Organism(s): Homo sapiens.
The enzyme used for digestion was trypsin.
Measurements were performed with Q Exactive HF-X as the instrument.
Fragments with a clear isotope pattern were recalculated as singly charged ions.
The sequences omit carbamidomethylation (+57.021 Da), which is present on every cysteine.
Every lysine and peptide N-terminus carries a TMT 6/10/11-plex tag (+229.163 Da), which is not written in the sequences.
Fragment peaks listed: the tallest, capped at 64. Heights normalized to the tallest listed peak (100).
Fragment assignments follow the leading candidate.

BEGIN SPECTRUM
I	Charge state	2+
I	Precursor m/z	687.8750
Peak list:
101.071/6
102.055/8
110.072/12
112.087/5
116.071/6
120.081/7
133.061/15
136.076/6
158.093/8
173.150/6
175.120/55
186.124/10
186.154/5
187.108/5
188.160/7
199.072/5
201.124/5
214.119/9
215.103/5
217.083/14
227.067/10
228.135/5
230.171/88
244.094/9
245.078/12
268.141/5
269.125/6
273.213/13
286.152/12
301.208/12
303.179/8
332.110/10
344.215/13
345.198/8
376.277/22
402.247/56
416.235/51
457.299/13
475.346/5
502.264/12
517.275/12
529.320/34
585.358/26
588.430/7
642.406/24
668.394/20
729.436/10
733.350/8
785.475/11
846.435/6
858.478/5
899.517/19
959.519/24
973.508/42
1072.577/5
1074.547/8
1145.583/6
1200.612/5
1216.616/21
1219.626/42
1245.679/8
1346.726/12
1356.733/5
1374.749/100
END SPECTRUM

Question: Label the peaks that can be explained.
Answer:
* 101.071 = Q immonium
* 102.055 = E immonium
* 112.087 = R-NH3 immonium
* 158.093 = y1-NH3
* 175.120 = y1
* 230.171 = cleaved tag
* 273.213 = a1
* 286.152 = y2-NH3
* 301.208 = b1
* 303.179 = y2
* 332.110 = internal SED
* 402.247 = y3
* 416.235 = b2
* 517.275 = y4
* 529.320 = b3
* 642.406 = b4
* 729.436 = b5
* 733.350 = y6
* 846.435 = y7
* 858.478 = b6
* 959.519 = y8
* 973.508 = b7
* 1072.577 = b8
* 1074.547 = y9
* 1374.749 = p

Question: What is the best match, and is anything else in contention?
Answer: ADLISEDVQR
Estimated confidence: 99%